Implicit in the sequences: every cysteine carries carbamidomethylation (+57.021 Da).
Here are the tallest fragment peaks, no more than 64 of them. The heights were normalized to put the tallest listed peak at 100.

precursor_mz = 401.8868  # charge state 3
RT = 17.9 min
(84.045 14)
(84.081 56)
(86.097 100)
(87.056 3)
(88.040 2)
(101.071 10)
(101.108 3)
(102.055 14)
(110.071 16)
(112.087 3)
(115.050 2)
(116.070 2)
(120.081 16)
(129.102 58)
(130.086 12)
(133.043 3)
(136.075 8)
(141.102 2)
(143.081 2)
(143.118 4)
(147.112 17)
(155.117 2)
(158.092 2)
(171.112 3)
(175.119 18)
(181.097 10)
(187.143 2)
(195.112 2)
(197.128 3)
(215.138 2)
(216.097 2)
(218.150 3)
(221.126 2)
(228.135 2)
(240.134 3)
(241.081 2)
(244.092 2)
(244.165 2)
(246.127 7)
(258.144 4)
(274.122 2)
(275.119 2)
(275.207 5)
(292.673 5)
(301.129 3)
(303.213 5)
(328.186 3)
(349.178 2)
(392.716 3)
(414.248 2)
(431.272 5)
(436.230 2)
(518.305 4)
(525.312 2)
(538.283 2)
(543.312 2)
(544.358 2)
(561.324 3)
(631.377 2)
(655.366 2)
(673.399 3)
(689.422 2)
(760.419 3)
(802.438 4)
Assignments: y_1 +R = 175.119, y_2 +K = 303.213, y_3 +Q = 431.272, y_4 +L = 544.358, y_5 +E = 673.399, y_6 +E = 802.438, y_8++ +CL = 538.283, y_1-NH3 = 158.092, y_3-NH3 = 414.248, y_6-H2O++ = 392.716, a_1 = 101.108, imm(E-H2O) = 84.045, imm(K-NH3) = 84.081, imm(L/I) = 86.097, imm(Q) = 101.071, imm(E) = 102.055, imm(R-NH3) = 112.087, imm(C(cam)) = 133.043
Suggested sequence: KCLEELQKR [99%]
Formula: C50H90N16O16S
Theoretical neutral mass: 1202.6441 Da
Precursor mass error: -4.6 ppm
Matched intensity: 50%
Source protein: Proteasome subunit beta type-2 (PSMB2, P49721)
Position in protein: 162-170
Precursor neutral mass: 1202.639 Da
Residues whose order the peaks leave open: C2-L3

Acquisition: The sample was prepared from Homo sapiens. The sample: strain: UM-UC-3; material: cultured cells; genotype: empty vector control; health: urothelial carcinoma; medium: DMEM GlutaMAX with 10% fetal calf serum. Proteins were subjected to digestion with trypsin. Spectra were recorded on Q Exactive using HCD fragmentation.